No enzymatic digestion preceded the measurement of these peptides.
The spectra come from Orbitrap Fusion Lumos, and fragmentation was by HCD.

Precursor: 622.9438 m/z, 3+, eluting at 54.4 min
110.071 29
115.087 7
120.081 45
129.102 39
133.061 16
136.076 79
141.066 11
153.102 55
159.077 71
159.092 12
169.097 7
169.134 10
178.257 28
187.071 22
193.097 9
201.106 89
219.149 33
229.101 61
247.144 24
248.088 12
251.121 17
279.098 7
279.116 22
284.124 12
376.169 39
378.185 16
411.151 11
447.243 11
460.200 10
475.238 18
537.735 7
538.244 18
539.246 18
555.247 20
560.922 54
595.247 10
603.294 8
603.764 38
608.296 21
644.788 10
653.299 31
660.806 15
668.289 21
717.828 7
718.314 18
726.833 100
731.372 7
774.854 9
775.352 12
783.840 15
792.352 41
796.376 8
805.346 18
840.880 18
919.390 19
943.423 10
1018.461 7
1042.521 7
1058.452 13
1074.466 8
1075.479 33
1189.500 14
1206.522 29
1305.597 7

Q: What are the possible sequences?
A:
1. DAPMFVMGVNHEKYDN - 0.99

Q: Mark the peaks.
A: 110.07 (H immonium) | 120.08 (F immonium) | 133.06 (y1) | 136.08 (Y immonium) | 159.08 (a2) | 169.10 (internal AP) | 187.07 (b2) | 201.11 (internal PM-CO) | 219.15 (internal FV-CO) | 229.10 (internal PM) | 247.14 (internal FV) | 248.09 (y2) | 251.12 (internal MF-CO) | 279.10 (internal YD) | 279.12 (internal MF) | 284.12 (b3) | 376.17 (internal PMF) | 378.19 (internal MFV) | 411.15 (y3) | 460.20 (y7^2+) | 475.24 (internal PMFV) | 538.24 (y9^2+) | 539.25 (y4) | 560.92 (y14^3+) | 595.25 (y10-NH3^2+) | 603.76 (y10^2+) | 644.79 (y11-NH3^2+) | 653.30 (y11^2+) | 668.29 (y5) | 717.83 (y12-H2O^2+) | 718.31 (y12-NH3^2+) | 726.83 (y12^2+) | 783.84 (y13-NH3^2+) | 805.35 (y6) | 840.88 (y14^2+) | 919.39 (y7) | 1018.46 (y8) | 1058.45 (y9-NH3) | 1075.48 (y9) | 1189.50 (y10-NH3) | 1206.52 (y10) | 1305.60 (y11)